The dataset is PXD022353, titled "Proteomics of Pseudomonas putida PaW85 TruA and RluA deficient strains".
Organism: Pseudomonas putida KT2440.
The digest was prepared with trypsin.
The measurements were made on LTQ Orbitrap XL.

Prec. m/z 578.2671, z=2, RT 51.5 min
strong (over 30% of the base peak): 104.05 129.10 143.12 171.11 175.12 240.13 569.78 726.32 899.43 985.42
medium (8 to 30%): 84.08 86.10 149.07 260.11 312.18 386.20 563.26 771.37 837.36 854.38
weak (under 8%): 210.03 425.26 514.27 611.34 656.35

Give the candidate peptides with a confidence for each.
AVMQYC[Carbamidomethyl]QQK
How sure: 99%

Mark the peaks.
84.08 is immonium K-NH3, 104.05 is immonium M, 129.10 is y1-H2O, 143.12 is a2, 171.11 is b2, 260.11 is internal-MQ, 386.20 is y3-NH3, 563.26 is y4, 726.32 is y5, 837.36 is y6-NH3, 854.38 is y6, 985.42 is y7

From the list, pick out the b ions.
b2.